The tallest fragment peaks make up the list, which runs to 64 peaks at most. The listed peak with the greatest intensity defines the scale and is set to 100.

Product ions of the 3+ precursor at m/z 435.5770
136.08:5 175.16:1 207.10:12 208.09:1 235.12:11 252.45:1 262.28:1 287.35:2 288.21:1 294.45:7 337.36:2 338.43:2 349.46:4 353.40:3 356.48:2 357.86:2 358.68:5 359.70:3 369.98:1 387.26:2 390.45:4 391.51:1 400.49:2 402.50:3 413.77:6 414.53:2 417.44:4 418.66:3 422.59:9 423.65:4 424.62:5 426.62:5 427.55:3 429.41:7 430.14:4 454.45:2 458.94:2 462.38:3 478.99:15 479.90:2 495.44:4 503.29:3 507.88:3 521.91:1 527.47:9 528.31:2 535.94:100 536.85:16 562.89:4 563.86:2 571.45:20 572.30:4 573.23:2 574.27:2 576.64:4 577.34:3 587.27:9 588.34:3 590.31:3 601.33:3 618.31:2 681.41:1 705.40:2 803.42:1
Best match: YANLQKPMAIR
Posterior probability: 99%
Not ruled out: none in contention
Mods: none | Calculated mass: 1303.7071 Da | Precursor mass error: +1.6 ppm | Explained intensity: 54% | Order not shown by the fragments: P7-R11
Interpreted peaks:
a2	207.10
b2	235.12
y7++	422.59
b4	462.38
y8++	478.99
y9-NH3++	527.47
y9++	535.94
y10++	571.45
y5	587.27
y5 M+1	588.34
b5	590.31

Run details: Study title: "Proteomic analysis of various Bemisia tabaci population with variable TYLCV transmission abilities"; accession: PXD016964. This one is from Bemisia tabaci. Whole-body proteomes of nine laboratory-reared whitefly populations from two cryptic species (MEAM1 and MED) differing in their ability to transmit Tomato yellow leaf curl virus were compared. The aim was to find insect and bacterial symbiont proteins associated with efficient virus transmission, with three biological and three technical replicates per population. Recorded for this sample: material: whole adult insects; medium: cotton seedlings. Enzyme: trypsin. Instrument | LTQ Orbitrap Velos. Fragment tolerance: 0.5 m/z.